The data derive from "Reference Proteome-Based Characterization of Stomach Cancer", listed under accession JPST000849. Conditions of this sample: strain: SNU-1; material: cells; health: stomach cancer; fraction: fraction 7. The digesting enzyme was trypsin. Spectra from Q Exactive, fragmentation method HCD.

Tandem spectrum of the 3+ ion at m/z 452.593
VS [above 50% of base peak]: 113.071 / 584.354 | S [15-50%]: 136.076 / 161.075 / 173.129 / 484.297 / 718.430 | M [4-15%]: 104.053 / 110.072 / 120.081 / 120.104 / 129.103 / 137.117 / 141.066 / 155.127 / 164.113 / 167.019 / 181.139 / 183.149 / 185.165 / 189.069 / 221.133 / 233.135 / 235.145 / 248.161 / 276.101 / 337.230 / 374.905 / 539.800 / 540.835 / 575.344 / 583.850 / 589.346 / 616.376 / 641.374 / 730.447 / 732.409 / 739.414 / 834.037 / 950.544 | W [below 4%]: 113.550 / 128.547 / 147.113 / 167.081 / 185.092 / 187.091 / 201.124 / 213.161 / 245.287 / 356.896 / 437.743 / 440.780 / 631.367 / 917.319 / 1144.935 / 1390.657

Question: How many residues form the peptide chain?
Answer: Number of residues: 13.

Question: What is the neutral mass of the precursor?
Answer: The m/z less the proton mass (1.00728), all multiplied by 3, is 1354.757 Da.

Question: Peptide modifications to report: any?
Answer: Yes, it bears a heavy SILAC label on R6 and a heavy SILAC label on R13.

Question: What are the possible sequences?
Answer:
* GMSISR[Label:13C(6)]PNAVVGR[Label:13C(6)], 0.99

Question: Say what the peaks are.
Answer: 104.053 (Imm-M), 161.075 (a(2)+), 164.113 (y(1)-NH3+), 173.129 (SI-CO internal), 181.139 (y(1)+), 189.069 (b(2)+), 201.124 (SI internal), 221.133 (y(2)-NH3+), 276.101 (b(3)+), 337.230 (y(3)+), 440.780 (y(8)++), 484.297 (y(9)++), 540.835 (y(10)++), 575.344 (y(11)-H2O++), 584.354 (y(11)++), 718.430 (y(7)+)

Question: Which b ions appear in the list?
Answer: b2 and b3.